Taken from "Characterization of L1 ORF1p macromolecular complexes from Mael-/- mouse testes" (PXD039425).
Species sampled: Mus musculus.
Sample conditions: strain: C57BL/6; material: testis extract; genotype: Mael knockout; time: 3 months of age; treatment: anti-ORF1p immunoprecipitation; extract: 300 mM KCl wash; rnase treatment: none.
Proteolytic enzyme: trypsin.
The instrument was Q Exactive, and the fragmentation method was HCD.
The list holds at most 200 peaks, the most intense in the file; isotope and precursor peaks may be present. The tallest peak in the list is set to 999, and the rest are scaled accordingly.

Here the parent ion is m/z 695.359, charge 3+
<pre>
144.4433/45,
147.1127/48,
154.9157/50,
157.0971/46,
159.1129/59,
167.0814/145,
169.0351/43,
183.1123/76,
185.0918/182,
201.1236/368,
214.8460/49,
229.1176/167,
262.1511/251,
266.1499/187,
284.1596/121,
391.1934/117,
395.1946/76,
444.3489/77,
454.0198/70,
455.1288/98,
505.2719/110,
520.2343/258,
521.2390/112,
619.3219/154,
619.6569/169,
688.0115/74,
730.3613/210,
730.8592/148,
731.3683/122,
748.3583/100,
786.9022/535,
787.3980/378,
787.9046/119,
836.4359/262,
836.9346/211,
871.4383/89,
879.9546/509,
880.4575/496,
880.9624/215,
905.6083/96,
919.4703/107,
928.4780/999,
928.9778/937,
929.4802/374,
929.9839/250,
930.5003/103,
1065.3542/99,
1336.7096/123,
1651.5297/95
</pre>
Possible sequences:
1. VEPSVLQVNRDVLDEESR (prob. 0.99)
Molecular formula: C87H146N26O33; Calculated monoisotopic mass: 2083.0546 Da; Share of listed intensity explained: 84%; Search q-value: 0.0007; Source protein: Sorting nexin-16 (Snx16, Q8C080); Residues: 296-313
Fragment matches:
m/z 262.1511: y2
m/z 391.1934: y3
m/z 520.2343: y4
m/z 730.3613: y12++
m/z 786.9022: y13++
m/z 836.4359: y14++
m/z 879.9546: y15++
m/z 928.4780: y16++
m/z 229.1176: b2
m/z 619.3219: b11++
m/z 1336.7096: b12
m/z 871.4383: y15-NH3++
m/z 919.4703: y16-H2O++
m/z 395.1946: b4-H2O
m/z 201.1236: a2
m/z 157.0971: PS-CO internal
m/z 167.0814: PS-H2O internal
m/z 185.0918: PS internal
m/z 266.1499: PSV-H2O internal
m/z 284.1596: PSV internal
m/z 521.2390: y4 isotope
m/z 730.8592: y12++ isotope
m/z 787.3980: y13++ isotope
m/z 787.9046: y13++ 2nd isotope
m/z 836.9346: y14++ isotope
m/z 880.4575: y15++ isotope
m/z 880.9624: y15++ 2nd isotope
m/z 928.9778: y16++ isotope
m/z 929.4802: y16++ 2nd isotope
m/z 929.9839: y16++ 3rd isotope